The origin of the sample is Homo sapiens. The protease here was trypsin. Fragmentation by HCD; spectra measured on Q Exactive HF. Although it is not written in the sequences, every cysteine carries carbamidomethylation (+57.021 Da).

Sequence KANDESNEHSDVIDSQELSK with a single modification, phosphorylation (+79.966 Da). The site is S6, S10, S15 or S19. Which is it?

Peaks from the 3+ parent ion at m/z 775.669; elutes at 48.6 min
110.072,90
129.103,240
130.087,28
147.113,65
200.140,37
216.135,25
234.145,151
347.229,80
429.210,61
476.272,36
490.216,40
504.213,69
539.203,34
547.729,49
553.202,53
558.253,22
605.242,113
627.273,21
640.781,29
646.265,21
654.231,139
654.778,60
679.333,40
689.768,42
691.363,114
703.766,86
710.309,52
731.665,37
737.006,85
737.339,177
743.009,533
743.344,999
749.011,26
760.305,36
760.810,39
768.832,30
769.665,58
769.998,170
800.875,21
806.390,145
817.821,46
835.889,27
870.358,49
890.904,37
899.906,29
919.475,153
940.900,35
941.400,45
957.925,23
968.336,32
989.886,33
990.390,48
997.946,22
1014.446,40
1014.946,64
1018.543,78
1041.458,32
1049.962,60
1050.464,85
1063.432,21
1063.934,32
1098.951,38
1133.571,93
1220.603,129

For b9++ at 553.202, y12++ at 679.333 and y11 at 1220.603, S6 gives a match and placement on S10 gives none. Looking at b11++ at 654.231, y7 at 806.390 and y8 at 919.475, the match is with S6, not with S15. A modification at S6 accounts for y2 at 234.145, y7 at 806.390 and y8 at 919.475, whereas one at S19 does not. The location is S6: KANDES[Phospho]NEHSDVIDSQELSK.

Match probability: 99%
Peak labels: imm(H) at 110.072, y1-H2O at 129.103, y1-NH3 at 130.087, y1 at 147.113, b2 at 200.140, y2-H2O at 216.135, y2 at 234.145, y3 at 347.229, b4 at 429.210, y4 at 476.272, b9-H3PO4++ at 504.213, b10-H3PO4++ at 547.729, b9++ at 553.202, b5 at 558.253, b11-H3PO4++ at 605.242, b6-H3PO4 at 627.273, b11++ at 654.231, b12-H3PO4++ at 654.778, y12++ at 679.333, y6 at 691.363, b12++ at 703.766, p-H3PO4+++ at 743.009, p-H3PO4+++ iso1 at 743.344, b13++ at 760.305, b13++ iso1 at 760.810, b14-H3PO4++ at 768.832, p-H2O+++ at 769.665, p-NH3+++ at 769.998, y14++ at 800.875, y7 at 806.390, b14++ at 817.821, b8-H3PO4 at 870.358, y16-H3PO4++ at 899.906, y8 at 919.475, b17-H3PO4++ at 940.900, b17-H3PO4++ iso1 at 941.400, b8 at 968.336, b17++ at 989.886, b17++ iso1 at 990.390, y18-H3PO4++ at 1014.446, y18-H3PO4++ iso1 at 1014.946, y9 at 1018.543, y19-H3PO4++ at 1049.962, y19-H3PO4++ iso1 at 1050.464, y18++ at 1063.432, y18++ iso1 at 1063.934, y19++ at 1098.951, y10 at 1133.571, y11 at 1220.603